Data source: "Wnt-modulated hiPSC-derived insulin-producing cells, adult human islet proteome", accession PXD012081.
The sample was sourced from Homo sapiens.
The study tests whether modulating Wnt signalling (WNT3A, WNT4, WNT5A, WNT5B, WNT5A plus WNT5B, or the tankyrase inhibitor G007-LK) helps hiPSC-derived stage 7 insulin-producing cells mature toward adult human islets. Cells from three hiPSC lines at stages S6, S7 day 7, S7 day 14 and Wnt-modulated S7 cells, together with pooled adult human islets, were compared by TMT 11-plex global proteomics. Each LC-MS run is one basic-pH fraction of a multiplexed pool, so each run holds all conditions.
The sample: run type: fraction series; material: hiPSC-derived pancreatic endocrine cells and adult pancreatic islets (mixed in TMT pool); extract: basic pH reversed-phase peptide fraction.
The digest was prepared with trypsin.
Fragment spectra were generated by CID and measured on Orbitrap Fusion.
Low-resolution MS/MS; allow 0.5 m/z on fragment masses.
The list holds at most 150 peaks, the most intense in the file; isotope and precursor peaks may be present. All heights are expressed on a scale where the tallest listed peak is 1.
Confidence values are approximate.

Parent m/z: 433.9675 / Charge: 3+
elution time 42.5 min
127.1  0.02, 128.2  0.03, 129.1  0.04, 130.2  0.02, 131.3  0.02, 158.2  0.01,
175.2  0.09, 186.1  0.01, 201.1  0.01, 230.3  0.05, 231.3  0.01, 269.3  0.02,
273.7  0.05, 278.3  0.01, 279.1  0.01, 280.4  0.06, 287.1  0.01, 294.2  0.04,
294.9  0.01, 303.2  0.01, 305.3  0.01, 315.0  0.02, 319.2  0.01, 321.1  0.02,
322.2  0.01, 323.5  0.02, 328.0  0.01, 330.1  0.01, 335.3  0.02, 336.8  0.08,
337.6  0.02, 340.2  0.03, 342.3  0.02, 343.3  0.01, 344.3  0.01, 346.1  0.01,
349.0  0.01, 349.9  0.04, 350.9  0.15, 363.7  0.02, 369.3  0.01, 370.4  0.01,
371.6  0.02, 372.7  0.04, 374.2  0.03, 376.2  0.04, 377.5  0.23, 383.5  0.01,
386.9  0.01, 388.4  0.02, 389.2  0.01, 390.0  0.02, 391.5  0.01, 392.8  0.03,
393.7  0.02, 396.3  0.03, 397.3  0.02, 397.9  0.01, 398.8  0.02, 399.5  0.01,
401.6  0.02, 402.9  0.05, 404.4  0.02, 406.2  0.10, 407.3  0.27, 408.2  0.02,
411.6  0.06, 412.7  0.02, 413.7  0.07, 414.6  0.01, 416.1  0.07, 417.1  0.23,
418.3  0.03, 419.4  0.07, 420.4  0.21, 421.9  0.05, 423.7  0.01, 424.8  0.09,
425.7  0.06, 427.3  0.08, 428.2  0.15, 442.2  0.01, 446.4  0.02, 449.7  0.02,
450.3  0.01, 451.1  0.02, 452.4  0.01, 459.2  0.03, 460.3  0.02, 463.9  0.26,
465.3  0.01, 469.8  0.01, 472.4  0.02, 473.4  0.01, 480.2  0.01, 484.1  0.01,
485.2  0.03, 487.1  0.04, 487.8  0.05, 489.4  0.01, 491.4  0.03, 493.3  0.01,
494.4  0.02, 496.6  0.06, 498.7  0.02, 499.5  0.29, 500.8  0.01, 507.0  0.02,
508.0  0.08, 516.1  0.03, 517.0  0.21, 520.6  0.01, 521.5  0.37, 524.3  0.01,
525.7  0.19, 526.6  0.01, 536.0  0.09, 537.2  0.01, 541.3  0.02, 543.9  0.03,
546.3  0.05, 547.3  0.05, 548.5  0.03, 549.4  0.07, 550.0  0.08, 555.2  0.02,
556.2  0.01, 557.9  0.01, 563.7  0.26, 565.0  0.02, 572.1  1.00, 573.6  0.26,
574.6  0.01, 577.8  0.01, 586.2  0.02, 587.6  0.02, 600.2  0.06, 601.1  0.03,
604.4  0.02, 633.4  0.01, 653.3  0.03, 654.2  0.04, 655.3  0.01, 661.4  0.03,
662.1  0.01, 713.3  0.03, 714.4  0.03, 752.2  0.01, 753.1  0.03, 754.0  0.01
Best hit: [TMT6plex]-K[TMT6plex]LLLAQR - 0.99
Mods: a TMT 6/10/11-plex tag on the N-terminus and a TMT 6/10/11-plex tag on K1 | Formula: C54[13C]8H112N14[15N]2O13 | Mass error: +0.2 ppm | Matched intensity: 19% | Backbone bonds with an ion: 5 of 6 | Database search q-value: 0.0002 | From protein: A-kinase anchor protein 17A (AKAP17A, Q02040) | Residues: 362-368 | Organism: Homo sapiens | Precursor neutral mass: 1298.881 Da | Residues the ladder does not order: K1-L2
Peak identities:
m/z 175.2: y1 +R
m/z 374.2: y3 +AQ
m/z 350.9: b2^2 +[TMT6plex]-K[TMT6plex]L
m/z 407.3: b3^2 +L
m/z 463.9: b4^2 +L
m/z 499.5: b5^2 +A
m/z 563.7: b6^2 +Q
m/z 428.2: p-H2O^3